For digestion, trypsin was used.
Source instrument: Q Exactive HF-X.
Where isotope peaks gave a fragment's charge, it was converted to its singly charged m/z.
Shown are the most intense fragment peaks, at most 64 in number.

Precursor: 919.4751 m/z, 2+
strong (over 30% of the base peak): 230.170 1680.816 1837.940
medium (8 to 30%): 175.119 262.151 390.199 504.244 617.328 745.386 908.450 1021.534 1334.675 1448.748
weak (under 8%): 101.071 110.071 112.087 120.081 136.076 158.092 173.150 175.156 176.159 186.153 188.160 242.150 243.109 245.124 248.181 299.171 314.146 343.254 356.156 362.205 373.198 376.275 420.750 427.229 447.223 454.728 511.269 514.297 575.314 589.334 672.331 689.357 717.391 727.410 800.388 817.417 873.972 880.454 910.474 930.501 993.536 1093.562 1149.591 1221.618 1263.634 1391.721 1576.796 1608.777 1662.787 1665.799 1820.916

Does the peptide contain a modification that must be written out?
Yes, specifically a TMT 6/10/11-plex tag on the N-terminus and carbamidomethylation on C1.

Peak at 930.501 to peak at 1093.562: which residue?
They sit 163.061 apart, and that matches tyrosine (Y) (residue mass 163.063).

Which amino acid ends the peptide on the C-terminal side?
R, arginine.

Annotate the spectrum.
- y1 +R, 175.119
- y2 +S, 262.151
- y5 +AIE, 575.314
- y6 +N, 689.357
- y7 +Q, 817.417
- y8 +L, 930.501
- y9 +Y, 1093.562
- y10 +Q, 1221.618
- y12 +GI, 1391.721
- y13 +G, 1448.748
- b1 +[+229.1629]-C[+57.0215], 390.199
- b2 +G, 447.223
- b3 +G, 504.244
- b4 +I, 617.328
- b5 +Q, 745.386
- b6 +Y, 908.450
- b7 +L, 1021.534
- b8 +Q, 1149.591
- b9 +N, 1263.634
- b10 +A, 1334.675
- b12 +IE, 1576.796
- y1-NH3, 158.092
- y2-NH3, 245.124
- y6-NH3, 672.331
- y7-NH3, 800.388
- a1, 362.205
- a4, 589.334
- a5, 717.391
- a6, 880.454
- a7, 993.536
- prec-H2O++, 910.474
- prec, 1837.940
- internal IQ, 242.150
- internal QN, 243.109
- internal GIQ, 299.171
- internal QNA, 314.146
- internal LQNA, 427.229
- Q immonium, 101.071
- R-NH3 immonium, 112.087
- Y immonium, 136.076
- cleaved tag, 230.170

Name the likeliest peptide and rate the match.
* [+229.1629]-C[+57.0215]GGIQYLQNAIESR - 0.99

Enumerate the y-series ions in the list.
y1, y2, y5, y6, y7, y8, y9, y10, y12 and y13.